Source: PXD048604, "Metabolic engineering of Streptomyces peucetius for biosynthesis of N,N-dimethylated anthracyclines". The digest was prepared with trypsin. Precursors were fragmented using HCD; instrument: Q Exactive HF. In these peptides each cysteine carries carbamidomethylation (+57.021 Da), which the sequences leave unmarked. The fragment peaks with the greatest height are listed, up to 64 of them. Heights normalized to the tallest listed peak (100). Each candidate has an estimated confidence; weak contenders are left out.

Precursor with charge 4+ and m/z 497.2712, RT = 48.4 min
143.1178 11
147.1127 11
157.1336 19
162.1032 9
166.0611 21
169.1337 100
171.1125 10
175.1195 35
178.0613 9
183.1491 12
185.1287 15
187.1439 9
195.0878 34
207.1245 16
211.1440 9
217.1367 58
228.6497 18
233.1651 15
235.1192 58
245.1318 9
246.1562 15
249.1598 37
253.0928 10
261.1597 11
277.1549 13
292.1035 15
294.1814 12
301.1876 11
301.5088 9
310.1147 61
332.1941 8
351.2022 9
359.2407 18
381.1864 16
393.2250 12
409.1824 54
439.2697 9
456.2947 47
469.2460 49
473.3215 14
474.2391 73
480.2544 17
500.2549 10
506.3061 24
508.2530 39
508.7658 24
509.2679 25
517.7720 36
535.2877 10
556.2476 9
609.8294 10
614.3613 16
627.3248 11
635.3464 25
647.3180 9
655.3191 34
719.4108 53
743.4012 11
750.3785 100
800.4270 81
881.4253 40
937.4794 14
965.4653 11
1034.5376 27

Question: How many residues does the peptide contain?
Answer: Length: 19 residues.

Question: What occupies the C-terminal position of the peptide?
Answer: R, that is, arginine.

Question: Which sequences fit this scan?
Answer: GHDVVFLALPHGESAPLAR [very high, 99%]

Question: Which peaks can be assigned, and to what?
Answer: 800.4270 = y8+; 310.1147 = b3+; 235.1192 = int(PH); 409.1824 = b4+; 469.2460 = y9++; 456.2947 = y4+; 508.2530 = b5+; 517.7720 = y10++; 175.1195 = y1+; 195.0878 = b2+; 655.3191 = b6+; 1034.5376 = y10+; 509.2679 = y10-H2O++ isotope; 508.7658 = y10-H2O++; 157.1336 = int(LA-CO); 228.6497 = y4++; 359.2407 = y3+; 480.2544 = a5+; 381.1864 = a4+; 207.1245 = int(PH-CO); 614.3613 = y6+; 246.1562 = y2+; 233.1651 = int(FL-CO); 292.1035 = b3-H2O+; 185.1287 = int(LA); 937.4794 = y9+; 183.1491 = int(LP-CO); 743.4012 = y7+; 627.3248 = a6+; 261.1597 = int(FL); 253.0928 = int(HD); 609.8294 = y12++; 211.1440 = int(LP); 439.2697 = y4-NH3+; 332.1941 = int(FLA)

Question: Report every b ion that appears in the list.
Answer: b2, b3, b4, b5 and b6.

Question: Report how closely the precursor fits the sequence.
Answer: The m/z calculates to 497.2693, so the error is +3.7 ppm.

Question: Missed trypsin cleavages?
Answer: No, none.

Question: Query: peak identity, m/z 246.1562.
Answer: Peak m/z 246.1562 -> y2+: the last 2 residues (AR), charge 1+.